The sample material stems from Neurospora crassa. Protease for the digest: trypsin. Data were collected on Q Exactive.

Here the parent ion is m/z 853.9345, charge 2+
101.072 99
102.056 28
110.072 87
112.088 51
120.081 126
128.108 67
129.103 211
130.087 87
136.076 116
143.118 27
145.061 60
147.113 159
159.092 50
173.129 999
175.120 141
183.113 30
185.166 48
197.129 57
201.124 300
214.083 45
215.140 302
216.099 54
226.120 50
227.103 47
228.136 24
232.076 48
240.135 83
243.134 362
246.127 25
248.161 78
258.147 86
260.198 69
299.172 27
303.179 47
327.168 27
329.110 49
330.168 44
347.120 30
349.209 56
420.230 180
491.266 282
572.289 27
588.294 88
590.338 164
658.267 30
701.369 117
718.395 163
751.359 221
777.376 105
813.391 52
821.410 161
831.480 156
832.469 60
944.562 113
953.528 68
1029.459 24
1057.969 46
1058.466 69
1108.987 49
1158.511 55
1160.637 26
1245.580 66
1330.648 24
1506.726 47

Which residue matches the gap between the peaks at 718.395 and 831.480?
Gap 113.085: leucine or isoleucine (L/I), residue mass 113.084.

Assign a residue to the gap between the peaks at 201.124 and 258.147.
Taking the difference yields 57.023, in agreement with glycine (G), residue mass 57.021.

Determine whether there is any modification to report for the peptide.
Yes - carbamidomethylation on C14.

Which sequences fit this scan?
TVGSSDSELIQVAC[+57.0215]IK
Probability: 0.99

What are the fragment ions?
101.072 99 immonium Q
102.056 28 immonium E
110.072 87 unassigned
112.088 51 unassigned
120.081 126 unassigned
128.108 67 unassigned
129.103 211 y1-H2O
130.087 87 y1-NH3
136.076 116 unassigned
143.118 27 unassigned
145.061 60 int(GS)
147.113 159 y1
159.092 50 unassigned
173.129 999 a2
175.120 141 unassigned
183.113 30 b2-H2O
185.166 48 unassigned
197.129 57 unassigned
201.124 300 b2
214.083 45 unassigned
215.140 302 int(EL-CO)
216.099 54 unassigned
226.120 50 unassigned
227.103 47 unassigned
228.136 24 int(QV)
232.076 48 int(AC[+57.0215])
240.135 83 b3-H2O
243.134 362 int(EL)
246.127 25 unassigned
248.161 78 unassigned
258.147 86 b3
260.198 69 y2
299.172 27 int(QVA)
303.179 47 unassigned
327.168 27 b4-H2O
329.110 49 unassigned
330.168 44 int(SEL)
347.120 30 int(GSSD)
349.209 56 unassigned
420.230 180 y3
491.266 282 y4
572.289 27 unassigned
588.294 88 unassigned
590.338 164 y5
658.267 30 unassigned
701.369 117 y6-NH3
718.395 163 y6
751.359 221 unassigned
777.376 105 unassigned
813.391 52 unassigned
821.410 161 unassigned
831.480 156 y7
832.469 60 unassigned
944.562 113 y8
953.528 68 unassigned
1029.459 24 unassigned
1057.969 46 unassigned
1058.466 69 unassigned
1108.987 49 unassigned
1158.511 55 unassigned
1160.637 26 y10
1245.580 66 unassigned
1330.648 24 unassigned
1506.726 47 unassigned

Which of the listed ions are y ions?
y1, y2, y3, y4, y5, y6, y7, y8 and y10.

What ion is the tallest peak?
m/z 173.129 corresponds to a2, i.e. the first 2 residues (TV), charge 1+, minus CO.

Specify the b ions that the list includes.
b2 and b3.

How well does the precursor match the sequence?
With a calculated m/z of 853.9351, the error comes to -0.7 ppm.